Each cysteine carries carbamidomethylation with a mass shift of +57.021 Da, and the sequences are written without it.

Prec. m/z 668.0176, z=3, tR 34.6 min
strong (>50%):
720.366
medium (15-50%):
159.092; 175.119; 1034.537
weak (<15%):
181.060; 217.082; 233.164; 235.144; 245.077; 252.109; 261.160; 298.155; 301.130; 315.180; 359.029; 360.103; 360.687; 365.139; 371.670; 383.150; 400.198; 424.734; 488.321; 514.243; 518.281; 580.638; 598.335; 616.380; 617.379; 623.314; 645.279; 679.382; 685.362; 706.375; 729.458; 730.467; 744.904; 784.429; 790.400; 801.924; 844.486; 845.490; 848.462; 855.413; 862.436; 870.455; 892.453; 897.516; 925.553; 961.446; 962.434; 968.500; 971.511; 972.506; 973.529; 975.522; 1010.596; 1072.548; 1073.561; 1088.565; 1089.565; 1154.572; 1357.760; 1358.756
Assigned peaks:
- y1 +R, 175.119
- y5, 623.314
- y6 +P, 720.366
- y6²⁺, 360.687
- y7 +K, 848.462
- y7²⁺, 424.734
- y8 +W, 1034.537
- y11 +PLI, 1357.760
- y11²⁺, 679.382
- y12²⁺ +M, 744.904
- y13²⁺ +N, 801.924
- y14²⁺ +H, 870.455
- y14³⁺, 580.638
- b3 +VYH, 400.198
- b4 +N, 514.243
- b5 +M, 645.279
- b6²⁺ +P, 371.670
- b7 +L, 855.413
- b8 +I, 968.500
- b9 +W, 1154.572
- a2, 235.144
- int. HN, 252.109
- int. YH, 301.130
- int. WK, 315.180
- int. HNM, 383.150
- immonium W, 159.092
- y11+i, 1358.756
Best match: VYHNMPLIWKPGYLDR (very strong, 99%)
Mods: none | Formula: C95H140N24O22S | Calculated monoisotopic mass: 2001.0295 Da | Precursor error: +0.7 ppm | Backbone bonds with an ion: 11 of 15 | Organism: Homo sapiens | Neutral mass: 2001.031 Da | Order taken from the database: V1-Y2, G12-D15
Probable second peptide in the scan: DEDEDIQSILR, 2+, precursor 666.82. Ions: b2 245.077, b3 360.103, y4 488.321, y5 616.380, y6 729.458, y7 844.486, y8 973.529

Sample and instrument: The biological source of the sample is Homo sapiens. Recorded for this sample: run type: fraction series; strain: Hep3B; material: cells; health: hepatocellular carcinoma; method: Q Exactive, data-dependent LC-MS/MS; fraction: fraction 18. Ion dissociation was performed by HCD.